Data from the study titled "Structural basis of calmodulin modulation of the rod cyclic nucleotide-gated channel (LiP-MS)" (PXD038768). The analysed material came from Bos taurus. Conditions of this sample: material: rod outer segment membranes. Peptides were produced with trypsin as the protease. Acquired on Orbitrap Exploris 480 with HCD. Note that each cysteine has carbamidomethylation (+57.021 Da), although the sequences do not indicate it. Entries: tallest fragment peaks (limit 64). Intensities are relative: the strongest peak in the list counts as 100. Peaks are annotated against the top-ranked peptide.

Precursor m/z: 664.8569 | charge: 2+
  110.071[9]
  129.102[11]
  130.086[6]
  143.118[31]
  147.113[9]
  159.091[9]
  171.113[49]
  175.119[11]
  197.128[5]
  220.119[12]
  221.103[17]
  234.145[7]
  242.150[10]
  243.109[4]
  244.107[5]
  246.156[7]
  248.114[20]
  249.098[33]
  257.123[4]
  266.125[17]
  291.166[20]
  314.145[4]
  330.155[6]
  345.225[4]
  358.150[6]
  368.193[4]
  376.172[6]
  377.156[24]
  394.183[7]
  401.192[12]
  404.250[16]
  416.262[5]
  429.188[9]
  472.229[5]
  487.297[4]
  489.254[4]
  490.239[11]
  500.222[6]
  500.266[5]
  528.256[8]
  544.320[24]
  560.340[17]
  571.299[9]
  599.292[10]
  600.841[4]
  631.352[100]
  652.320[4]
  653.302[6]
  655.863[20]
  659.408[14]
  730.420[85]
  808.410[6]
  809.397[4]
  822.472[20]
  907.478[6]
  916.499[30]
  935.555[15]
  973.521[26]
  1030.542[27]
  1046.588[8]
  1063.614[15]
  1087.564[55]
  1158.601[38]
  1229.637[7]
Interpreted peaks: 143.118 = a2, 159.091 = immonium W, 171.113 = b2, 175.119 = y1, 242.150 = b3, 243.109 = AGGG internal, 244.107 = GW internal, 246.156 = y2, 257.123 = AAGG internal, 345.225 = y3, 358.150 = GGGW internal, 416.262 = y4, 487.297 = y5, 544.320 = y6, 571.299 = a7, 599.292 = b7, 631.352 = y7, 730.420 = y8, 916.499 = y9, 973.521 = y10, 1030.542 = y11, 1087.564 = y12, 1158.601 = y13, 1229.637 = y14
Peptide: VAAGGGWVSGAAVAR, confident
PTMs: none
Share of listed intensity explained: 56%
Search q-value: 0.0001
From protein: Retinal guanylyl cyclase 1 (GUCY2D, P55203)
Order not fixed by the main ion series: none
Likely co-fragmented peptide: QHQLYVGVLGSK, charge 2, m/z 664.87; its peaks: 147.113 = y1, 234.145 = y2, 266.125 = b2, 291.166 = y3, 394.183 = b3, 404.250 = y4, 560.340 = y6, 659.408 = y7, 822.472 = y8, 935.555 = y9, 1063.614 = y10